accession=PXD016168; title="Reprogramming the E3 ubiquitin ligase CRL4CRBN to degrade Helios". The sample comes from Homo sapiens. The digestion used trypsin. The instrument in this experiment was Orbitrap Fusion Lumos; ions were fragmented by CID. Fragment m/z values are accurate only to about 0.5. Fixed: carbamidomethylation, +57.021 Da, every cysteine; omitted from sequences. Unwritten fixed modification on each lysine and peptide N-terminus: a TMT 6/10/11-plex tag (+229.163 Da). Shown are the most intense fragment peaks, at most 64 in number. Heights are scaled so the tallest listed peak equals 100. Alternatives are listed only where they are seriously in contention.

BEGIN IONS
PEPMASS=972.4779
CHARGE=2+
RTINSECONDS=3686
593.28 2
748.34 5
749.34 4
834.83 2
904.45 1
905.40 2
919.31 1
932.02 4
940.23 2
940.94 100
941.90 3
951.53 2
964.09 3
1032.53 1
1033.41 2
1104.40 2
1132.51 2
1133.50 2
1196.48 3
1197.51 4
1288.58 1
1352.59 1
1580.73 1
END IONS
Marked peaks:
748.34 → y7
593.28 → b3
1196.48 → b10
1580.73 → b14-H2O
Candidates, best first:
  AYETM(+15.99)AGAGVPFSANGR, 0.90
PTMs: oxidation on M5
Precursor error: +0.1 ppm
Matched intensity: 7%
Cleavages seen: 2 of 16
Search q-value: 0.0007
Taxon: Homo sapiens
Stretches of unproven order: A1-E3, T4-V10, P11-R17